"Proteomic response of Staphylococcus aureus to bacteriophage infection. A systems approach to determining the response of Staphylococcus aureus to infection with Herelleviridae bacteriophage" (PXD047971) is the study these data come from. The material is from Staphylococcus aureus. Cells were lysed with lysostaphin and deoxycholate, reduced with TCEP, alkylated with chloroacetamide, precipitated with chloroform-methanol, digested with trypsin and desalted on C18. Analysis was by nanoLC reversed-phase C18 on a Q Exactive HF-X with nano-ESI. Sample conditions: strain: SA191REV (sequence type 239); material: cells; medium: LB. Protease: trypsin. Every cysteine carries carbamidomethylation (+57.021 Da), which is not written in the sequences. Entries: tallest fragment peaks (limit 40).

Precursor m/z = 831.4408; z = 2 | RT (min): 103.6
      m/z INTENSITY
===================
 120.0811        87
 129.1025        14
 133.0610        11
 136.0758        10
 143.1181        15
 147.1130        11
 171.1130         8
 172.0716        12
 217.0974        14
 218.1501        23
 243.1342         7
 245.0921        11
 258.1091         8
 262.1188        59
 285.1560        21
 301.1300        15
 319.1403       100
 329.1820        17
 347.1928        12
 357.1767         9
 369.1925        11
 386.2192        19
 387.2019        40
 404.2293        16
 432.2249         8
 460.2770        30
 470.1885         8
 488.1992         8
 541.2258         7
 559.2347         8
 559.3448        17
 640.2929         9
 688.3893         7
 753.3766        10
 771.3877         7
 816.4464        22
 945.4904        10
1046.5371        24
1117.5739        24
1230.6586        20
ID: FNGILATEGAEVLEAK
Estimated confidence: very strong
Elemental formula: C74H120N18O25
Theoretical neutral mass: 1660.8672 Da
Bonds covered: 13 of 15
Observed mass: 1660.867 Da
What each peak is:
147.1130,y1
218.1501,y2
347.1928,y3
460.2770,y4
559.3448,y5
688.3893,y6
816.4464,y8
945.4904,y9
1046.5371,y10
1117.5739,y11
1230.6586,y12
262.1188,b2
319.1403,b3
432.2249,b4
129.1025,y1-H2O
329.1820,y3-H2O
245.0921,b2-NH3
301.1300,b3-H2O
404.2293,a4
143.1181,GI-CO internal
171.1130,GI internal
172.0716,NG internal
243.1342,LE internal
258.1091,EGA internal
285.1560,NGI internal
357.1767,GAEV internal
120.0811,imm(F)